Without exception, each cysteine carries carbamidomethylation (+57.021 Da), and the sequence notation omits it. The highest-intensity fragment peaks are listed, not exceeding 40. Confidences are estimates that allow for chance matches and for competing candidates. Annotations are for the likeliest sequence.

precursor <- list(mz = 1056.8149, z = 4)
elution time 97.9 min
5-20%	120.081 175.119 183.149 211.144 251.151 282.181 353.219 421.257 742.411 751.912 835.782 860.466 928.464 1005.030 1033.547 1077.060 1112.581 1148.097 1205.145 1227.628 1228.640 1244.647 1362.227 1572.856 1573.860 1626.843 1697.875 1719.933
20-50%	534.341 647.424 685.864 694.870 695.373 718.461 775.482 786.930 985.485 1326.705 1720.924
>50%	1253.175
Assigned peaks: [(120.081, "imm. F"), (183.149, "int PL-28"), (211.144, "int PL"), (251.151, "b2"), (282.181, "int PLA"), (353.219, "int PLAA"), (421.257, "b4"), (534.341, "b5"), (647.424, "b6"), (685.864, "b13-18^2"), (694.870, "b13^2"), (695.373, "b13^2+i"), (718.461, "b7"), (742.411, "b14-18^2"), (775.482, "b8"), (786.930, "b15^2"), (835.782, "y24^3"), (860.466, "b16^2"), (928.464, "y7-17"), (1005.030, "y18^2"), (1033.547, "y19^2"), (1077.060, "y20^2"), (1112.581, "y21^2"), (1148.097, "y22^2"), (1227.628, "y10"), (1228.640, "y10+i"), (1244.647, "y24-17^2"), (1253.175, "y24^2"), (1326.705, "y25^2"), (1362.227, "y26^2"), (1572.856, "b15"), (1573.860, "b15+i"), (1626.843, "y14"), (1697.875, "y15"), (1719.933, "b16"), (1720.924, "b16+i")]
Best hit: HLVALLAGPWDQSLAFPLAASGPTLAGQTLKGPWNN[Deamidated]LERL, low / HLVALLAGPWDQSLAFPLAASGPTLAGQTLKGPWN[Deamidated]NLERL, very low
The site of the modification is ambiguous.
Protein's organism: Homo sapiens
Measured neutral mass: 4223.230 Da

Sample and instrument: Organism: Homo sapiens. Sample conditions: extract: K-GG peptide immunoprecipitation; treatment: none. Fragmentation technique: HCD.